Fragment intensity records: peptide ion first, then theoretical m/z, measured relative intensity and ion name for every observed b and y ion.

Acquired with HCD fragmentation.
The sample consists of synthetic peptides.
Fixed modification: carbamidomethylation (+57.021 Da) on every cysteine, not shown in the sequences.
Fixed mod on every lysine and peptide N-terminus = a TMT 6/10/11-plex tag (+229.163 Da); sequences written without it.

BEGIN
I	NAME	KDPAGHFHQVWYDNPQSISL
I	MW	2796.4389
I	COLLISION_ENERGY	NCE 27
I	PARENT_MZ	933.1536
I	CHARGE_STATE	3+
219.134|25 y(2)
351.731|100 b(2)^2
532.816|6 b(6)^2
606.351|12 b(7)^2
644.361|50 y(6)
674.880|19 b(8)^2
702.455|56 b(2)
738.909|38 b(9)^2
788.443|81 b(10)^2
881.483|38 b(11)^2
963.015|19 b(12)^2
1020.528|38 b(13)^2
1077.550|94 b(14)^2
1190.105|12 b(16)^2
END

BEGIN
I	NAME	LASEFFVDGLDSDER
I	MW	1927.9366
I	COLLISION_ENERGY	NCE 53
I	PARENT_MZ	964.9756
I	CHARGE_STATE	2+
175.119|75 y(1)
304.162|100 y(2)
343.254|50 b(1)
414.291|31 b(2)
419.188|2 y(3)
501.323|24 b(3)
506.221|8 y(4)
630.366|31 b(4)
777.434|8 b(5)
791.353|2 y(7)
924.503|1 b(6)
END

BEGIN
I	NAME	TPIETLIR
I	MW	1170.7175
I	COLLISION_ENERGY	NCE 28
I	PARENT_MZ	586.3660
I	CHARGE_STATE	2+
175.119|53 y(1)
331.218|91 b(1)
421.261|4 y(7)^2
502.335|33 y(4)
670.397|34 b(4)
771.445|17 b(5)
841.514|100 y(7)
884.529|31 b(6)
997.613|29 b(7)
END

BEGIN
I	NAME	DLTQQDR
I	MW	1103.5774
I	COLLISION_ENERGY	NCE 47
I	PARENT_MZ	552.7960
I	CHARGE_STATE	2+
175.119|100 y(1)
290.146|8 y(2)
345.197|63 b(1)
418.204|7 y(3)
458.281|35 b(2)
559.329|25 b(3)
647.311|8 y(5)
687.387|12 b(4)
760.395|28 y(6)
END

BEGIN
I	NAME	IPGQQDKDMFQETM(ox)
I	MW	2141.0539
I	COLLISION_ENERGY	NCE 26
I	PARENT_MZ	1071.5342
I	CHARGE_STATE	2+
166.053|2 y(1)
267.101|3 y(2)
343.254|100 b(1)
440.307|2 b(2)
524.202|4 y(4)
613.369|3 b(7)^2
625.387|3 b(4)
670.882|28 b(8)^2
671.271|3 y(5)
736.403|5 b(9)^2
753.446|3 b(5)
802.311|5 y(6)
809.937|8 b(10)^2
873.966|18 b(11)^2
900.411|60 y(13)^2
938.487|36 b(12)^2
989.011|30 b(13)^2
1274.596|9 y(8)
1340.757|4 b(8)
1799.814|4 y(13)
END

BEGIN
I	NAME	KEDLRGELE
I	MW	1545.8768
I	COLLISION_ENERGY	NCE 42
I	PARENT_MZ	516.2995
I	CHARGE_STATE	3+
148.060|24 y(1)
261.145|12 y(2)
294.218|4 b(1)^2
358.739|11 b(2)^2
416.252|100 b(3)^2
472.794|14 b(4)^2
603.310|4 y(5)
643.877|3 b(7)^2
716.394|57 y(6)
831.421|5 y(7)
960.463|5 y(8)
END

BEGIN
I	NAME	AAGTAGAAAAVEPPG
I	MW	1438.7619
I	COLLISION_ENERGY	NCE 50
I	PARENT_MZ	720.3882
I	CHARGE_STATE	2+
173.092|100 y(2)
270.145|39 y(3)
301.207|17 b(1)
372.244|11 b(2)
429.266|11 b(3)
530.314|17 b(4)
601.351|11 b(5)
658.372|45 b(6)
729.409|32 b(7)
800.446|16 b(8)
871.484|7 b(9)
942.521|1 b(10)
END

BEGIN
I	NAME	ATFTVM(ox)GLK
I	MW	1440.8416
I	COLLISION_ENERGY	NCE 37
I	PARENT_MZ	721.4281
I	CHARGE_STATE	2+
301.207|100 b(1)
376.276|98 y(1)
402.255|77 b(2)
489.360|22 y(2)
546.381|79 y(3)
549.323|57 b(3)
650.371|88 b(4)
693.417|16 y(4)
749.440|53 b(5)
792.485|5 y(5)
893.533|5 y(6)
896.475|3 b(6)
953.496|5 b(7)
1040.601|5 y(7)
1066.580|4 b(8)
1141.649|4 y(8)
END

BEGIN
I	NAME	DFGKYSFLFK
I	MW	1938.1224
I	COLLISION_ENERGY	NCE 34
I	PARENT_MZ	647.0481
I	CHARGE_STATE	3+
345.197|97 b(1)
376.276|72 y(1)
453.776|48 b(4)^2
492.266|19 b(2)
523.344|79 y(2)
535.308|46 b(5)^2
578.824|81 b(6)^2
636.428|56 y(3)
652.358|93 b(7)^2
708.900|86 b(8)^2
724.439|36 y(8)^2
782.434|47 b(9)^2
783.497|29 y(4)
797.974|100 y(9)^2
870.529|45 y(5)
1033.592|19 y(6)
END

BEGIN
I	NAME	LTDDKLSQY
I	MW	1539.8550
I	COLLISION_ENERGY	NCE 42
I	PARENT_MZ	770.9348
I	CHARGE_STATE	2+
343.254|38 b(1)
444.302|12 b(2)
516.310|14 b(5)^2
559.329|51 b(3)
572.853|10 b(6)^2
616.369|9 b(7)^2
674.356|100 b(4)
680.398|6 b(8)^2
867.514|24 y(5)
982.541|13 y(6)
1097.568|6 y(7)
1198.615|6 y(8)
END

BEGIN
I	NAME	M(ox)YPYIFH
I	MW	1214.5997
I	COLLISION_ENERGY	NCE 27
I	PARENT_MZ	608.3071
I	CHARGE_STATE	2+
156.077|100 y(1)
303.145|53 y(2)
377.206|3 b(1)
416.229|4 y(3)
540.269|9 b(2)
676.345|1 y(5)
800.385|12 b(4)
913.469|22 b(5)
1060.537|20 b(6)
END

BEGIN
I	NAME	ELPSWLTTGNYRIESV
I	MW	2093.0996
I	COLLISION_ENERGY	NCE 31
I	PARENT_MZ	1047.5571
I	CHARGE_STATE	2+
205.118|2 y(2)
359.213|73 b(1)
472.297|100 b(2)
569.350|5 b(3)
603.346|2 y(5)
656.382|9 b(4)
766.409|3 y(6)
811.912|3 y(14)^2
824.438|18 b(12)^2
842.461|12 b(5)
868.454|6 y(15)^2
880.452|3 y(7)
880.980|5 b(13)^2
937.474|9 y(8)
945.502|29 b(14)^2
955.545|17 b(6)
989.018|9 b(15)^2
1056.593|8 b(7)
1139.569|20 y(10)
1157.640|4 b(8)
1214.662|2 b(9)
1252.653|12 y(11)
1328.705|4 b(10)
1438.733|5 y(12)
1525.765|4 y(13)
1622.817|37 y(14)
1735.901|6 y(15)
END

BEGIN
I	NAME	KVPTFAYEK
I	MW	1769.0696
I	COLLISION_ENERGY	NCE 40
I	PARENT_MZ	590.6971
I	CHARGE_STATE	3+
294.218|100 b(1)^2
343.752|76 b(2)^2
376.276|73 y(1)
392.278|7 b(3)^2
442.802|66 b(4)^2
505.318|65 y(2)
516.336|56 b(5)^2
551.855|51 b(6)^2
587.428|76 b(1)
633.387|13 b(7)^2
668.382|76 y(3)
686.497|38 b(2)
697.908|9 b(8)^2
739.419|60 y(4)
884.597|10 b(4)
886.487|37 y(5)
987.535|17 y(6)
1031.665|12 b(5)
1084.588|76 y(7)
1102.703|13 b(6)
1183.656|15 y(8)
1265.766|4 b(7)
1394.808|3 b(8)
END

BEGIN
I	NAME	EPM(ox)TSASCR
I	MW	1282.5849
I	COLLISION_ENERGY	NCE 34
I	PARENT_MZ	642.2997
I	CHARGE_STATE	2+
175.119|17 y(1)
335.150|4 y(2)
359.213|100 b(1)
463.197|10 y(8)^2
493.219|3 y(4)
580.251|16 y(5)
603.301|4 b(3)
681.298|6 y(6)
791.381|3 b(5)
925.387|30 y(8)
949.450|6 b(7)
END